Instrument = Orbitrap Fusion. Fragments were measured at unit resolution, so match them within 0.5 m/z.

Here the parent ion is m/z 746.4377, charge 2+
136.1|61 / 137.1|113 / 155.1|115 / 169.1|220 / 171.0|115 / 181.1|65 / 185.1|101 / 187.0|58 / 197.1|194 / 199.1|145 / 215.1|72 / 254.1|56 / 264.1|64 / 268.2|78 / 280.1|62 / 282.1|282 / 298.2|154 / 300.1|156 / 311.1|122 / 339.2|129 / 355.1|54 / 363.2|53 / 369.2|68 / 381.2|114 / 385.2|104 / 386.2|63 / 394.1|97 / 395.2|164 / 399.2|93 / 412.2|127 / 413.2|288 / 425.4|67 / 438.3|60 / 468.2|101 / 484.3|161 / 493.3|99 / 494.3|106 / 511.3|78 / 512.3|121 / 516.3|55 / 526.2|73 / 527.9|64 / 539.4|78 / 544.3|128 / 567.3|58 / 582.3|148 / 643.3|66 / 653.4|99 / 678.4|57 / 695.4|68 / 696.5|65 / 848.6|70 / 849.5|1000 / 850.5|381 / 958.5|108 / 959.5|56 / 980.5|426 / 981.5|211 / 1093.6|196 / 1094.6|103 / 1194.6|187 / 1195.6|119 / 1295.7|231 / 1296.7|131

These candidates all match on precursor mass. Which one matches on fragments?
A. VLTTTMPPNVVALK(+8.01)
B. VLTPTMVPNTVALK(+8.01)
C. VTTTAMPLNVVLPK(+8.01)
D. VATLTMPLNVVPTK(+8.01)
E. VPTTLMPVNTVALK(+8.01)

Choose E, VPTTLMPVNTVALK(+8.01).

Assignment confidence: 0.99
Peaks accounted for:
* 849.5 = y8
* 980.5 = y9
* 850.5 = y8 isotope
* 1295.7 = y12
* 169.1 = a2
* 981.5 = y9 isotope
* 1093.6 = y10
* 197.1 = b2
* 1194.6 = y11
* 484.3 = a5
* 298.2 = b3
* 1296.7 = y12 isotope
* 339.2 = y3
* 512.3 = b5
* 1195.6 = y11 isotope
* 155.1 = y1
* 381.2 = b4-H2O
* 137.1 = y1-H2O
* 494.3 = b5-H2O
* 1094.6 = y10 isotope
* 653.4 = y6
* 399.2 = b4
* 268.2 = y2
* 539.4 = y5
* 425.4 = y8++
* 643.3 = b6
* 280.1 = b3-H2O
* 438.3 = y4